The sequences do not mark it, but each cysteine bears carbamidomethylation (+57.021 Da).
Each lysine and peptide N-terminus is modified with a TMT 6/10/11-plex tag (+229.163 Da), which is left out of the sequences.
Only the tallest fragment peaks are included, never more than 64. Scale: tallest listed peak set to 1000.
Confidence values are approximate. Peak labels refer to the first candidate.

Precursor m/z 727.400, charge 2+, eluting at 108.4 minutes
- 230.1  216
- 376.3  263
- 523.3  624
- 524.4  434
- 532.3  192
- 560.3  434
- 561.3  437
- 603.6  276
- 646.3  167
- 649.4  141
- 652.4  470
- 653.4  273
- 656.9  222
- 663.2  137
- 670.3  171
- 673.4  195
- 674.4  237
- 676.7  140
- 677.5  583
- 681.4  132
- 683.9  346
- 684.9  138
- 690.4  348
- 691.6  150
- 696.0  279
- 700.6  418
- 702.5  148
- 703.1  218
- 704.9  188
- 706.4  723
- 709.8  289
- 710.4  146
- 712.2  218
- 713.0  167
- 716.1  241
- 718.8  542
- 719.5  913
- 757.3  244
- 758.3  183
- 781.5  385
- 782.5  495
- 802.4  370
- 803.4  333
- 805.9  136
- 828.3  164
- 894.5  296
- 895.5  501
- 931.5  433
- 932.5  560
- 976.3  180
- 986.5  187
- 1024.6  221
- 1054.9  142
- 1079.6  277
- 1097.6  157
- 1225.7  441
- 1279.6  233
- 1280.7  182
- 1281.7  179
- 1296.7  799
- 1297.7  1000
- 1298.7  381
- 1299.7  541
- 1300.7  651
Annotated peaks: {"376.3": "y1", "523.3": "y2", "532.3": "a3", "560.3": "b3", "652.4": "y3", "673.4": "b4", "781.5": "y4", "802.4": "b5", "894.5": "y5", "931.5": "b6"}
Best candidate: SNELEEFK
Confidence: confident
Elemental formula: C59[13C]8H106N12[15N]2O21
Calculated mass: 1452.7866 Da
Cleavages seen: 5 of 7
Species: Mus musculus
Precursor neutral mass: 1452.785 Da

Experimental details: Derived from Mus musculus. Cleavage enzyme: trypsin. Peptides were fragmented with CID and the spectra were recorded on Orbitrap Fusion Lumos. Low-resolution MS/MS; allow 0.5 m/z on fragment masses.